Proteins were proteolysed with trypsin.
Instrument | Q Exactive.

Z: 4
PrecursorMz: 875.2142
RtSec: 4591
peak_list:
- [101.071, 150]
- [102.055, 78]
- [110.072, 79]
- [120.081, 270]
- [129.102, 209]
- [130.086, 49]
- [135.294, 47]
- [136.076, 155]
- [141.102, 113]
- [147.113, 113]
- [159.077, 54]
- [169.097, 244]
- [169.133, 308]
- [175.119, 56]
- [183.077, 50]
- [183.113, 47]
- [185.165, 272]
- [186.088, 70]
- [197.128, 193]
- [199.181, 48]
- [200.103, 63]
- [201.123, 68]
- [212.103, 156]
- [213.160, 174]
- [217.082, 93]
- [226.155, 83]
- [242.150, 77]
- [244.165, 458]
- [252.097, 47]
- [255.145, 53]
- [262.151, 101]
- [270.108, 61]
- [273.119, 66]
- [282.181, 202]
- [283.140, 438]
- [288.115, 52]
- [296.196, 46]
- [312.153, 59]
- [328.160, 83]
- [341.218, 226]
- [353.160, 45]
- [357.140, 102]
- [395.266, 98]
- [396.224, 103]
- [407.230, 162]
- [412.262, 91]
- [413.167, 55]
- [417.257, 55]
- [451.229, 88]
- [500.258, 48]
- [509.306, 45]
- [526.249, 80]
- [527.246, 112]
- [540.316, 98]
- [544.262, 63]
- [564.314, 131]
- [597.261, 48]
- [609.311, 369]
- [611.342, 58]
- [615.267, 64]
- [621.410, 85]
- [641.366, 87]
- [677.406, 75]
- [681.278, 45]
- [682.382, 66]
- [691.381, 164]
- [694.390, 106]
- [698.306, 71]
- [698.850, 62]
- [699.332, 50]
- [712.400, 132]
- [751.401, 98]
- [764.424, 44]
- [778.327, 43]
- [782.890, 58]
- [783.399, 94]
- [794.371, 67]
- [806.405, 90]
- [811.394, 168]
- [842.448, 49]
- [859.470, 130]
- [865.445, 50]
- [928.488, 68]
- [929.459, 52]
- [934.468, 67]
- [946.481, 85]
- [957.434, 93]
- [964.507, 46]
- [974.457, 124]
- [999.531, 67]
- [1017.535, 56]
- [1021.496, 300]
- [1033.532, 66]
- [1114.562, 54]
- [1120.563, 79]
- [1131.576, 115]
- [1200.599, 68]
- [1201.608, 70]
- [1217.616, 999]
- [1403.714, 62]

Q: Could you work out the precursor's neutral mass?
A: It comes to 3496.828 Da, via (m/z − 1.00728) × 4.

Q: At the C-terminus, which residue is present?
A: Lysine, i.e. K.

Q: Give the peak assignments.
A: 147.113 y1 +K, 244.165 y2 +P, 407.230 y3 +Y, 691.381 y6 +GNL, 806.405 y7 +D, 934.468 y8 +Q, 1021.496 y9 +S, 1120.563 y10 +V, 1217.616 y11 +P, 609.311 y11 2+, 1403.714 y13 +SV, 213.160 b2 +VI, 341.218 b3 +Q, 540.316 b5 +AQ, 641.366 b6 +T, 712.400 b7 +A, 859.470 b8 +F, 1017.535 b10 +SA, 1131.576 b11 +N, 129.102 y1-H2O, 130.086 y1-NH3, 226.155 y2-H2O, 1200.599 y11-NH3, 694.390 b7-H2O, 842.448 b8-NH3, 928.488 b9-H2O, 999.531 b10-H2O, 1114.562 b11-NH3, 185.165 a2, 141.102 int PA-CO, 159.077 int SA, 169.097 int PA, 169.133 int VP-CO, 183.113 int LS-H2O, 186.088 int AN, 197.128 int VP, 200.103 int QA, 201.123 int LS, 212.103 int NP, 217.082 int SE, 242.150 int IQ, 273.119 int SAN, 282.181 int PAI, 283.140 int ANP, 296.196 int VPV, 328.160 int QAQ, 395.266 int PAIL, 396.224 int NPAI, 451.229 int PANPA, 527.246 int PVSQD, 564.314 int PANPAI, 611.342 int PAILSE, 101.071 immonium Q, 102.055 immonium E, 120.081 immonium F, 136.076 immonium Y, 1201.608 y11-NH3 isotope

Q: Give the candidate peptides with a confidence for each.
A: VIQAQTAFSANPANPAILSEASVPVSQDGNLYPK (0.90)

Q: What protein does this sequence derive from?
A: Syndecan binding protein (SDCBP, A0A8D1PT18), residues 78 to 111.

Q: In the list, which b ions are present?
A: b2, b3, b5, b6, b7, b8, b10 and b11.

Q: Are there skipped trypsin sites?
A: It has none.